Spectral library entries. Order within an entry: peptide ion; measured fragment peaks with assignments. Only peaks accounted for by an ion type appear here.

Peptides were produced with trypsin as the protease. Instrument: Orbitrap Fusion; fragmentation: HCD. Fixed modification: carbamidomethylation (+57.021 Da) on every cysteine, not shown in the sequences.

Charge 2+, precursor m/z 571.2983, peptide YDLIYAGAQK
(129.102,27.2) y1-H2O
(130.086,11.6) y1-NH3
(136.075,100.0) Imm-Y
(147.112,20.8) y1
(199.179,26.0) int. LI-CO
(227.174,13.5) int. LI
(251.101,28.8) a2
(258.144,11.5) y2-NH3
(275.170,11.2) y2
(279.096,57.3) b2
(392.180,35.4) b3
(403.228,17.3) y4
(474.265,30.9) y5
(637.328,85.3) y6
(750.411,41.4) y7
(863.495,27.4) y8
(978.520,15.3) y9
Conf.: 99%

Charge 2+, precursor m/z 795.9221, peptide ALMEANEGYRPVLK
(136.075,87.1) Imm-Y
(147.112,100.0) y1
(157.132,61.9) a2
(185.127,83.8) b2
(260.195,30.0) y2
(456.315,36.6) y4
(832.498,37.6) y7
(1075.578,35.0) y9
(1146.620,37.8) y10
Conf.: 99%

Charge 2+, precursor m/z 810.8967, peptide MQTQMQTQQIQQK
(147.113,48.5) y1
(258.145,56.8) y2-NH3
(260.107,100.0) b2
(275.172,23.2) y2
(361.153,28.5) b3
(385.220,25.8) y3-H2O
(386.203,36.6) y3-NH3
(403.230,28.0) y3
(489.215,18.6) b4
(516.312,25.9) y4
(644.372,28.7) y5
(873.475,50.9) y7
(984.505,32.1) y8-NH3
(1132.575,57.2) y9
(1361.675,43.0) y11
Conf.: 99%

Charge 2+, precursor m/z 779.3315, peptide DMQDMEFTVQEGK
(147.113,42.2) y1
(187.108,23.7) y2-NH3
(204.135,41.6) y2
(219.080,100.0) a2
(247.075,33.1) b2
(375.134,27.8) b3
(490.161,33.7) b4
(560.304,32.9) y5
(647.294,18.7) y11-H2O(2+)
(661.352,44.4) y6
(808.421,51.6) y7
(937.466,60.4) y8
(1068.505,33.2) y9
(1183.530,47.8) y10
Conf.: 99%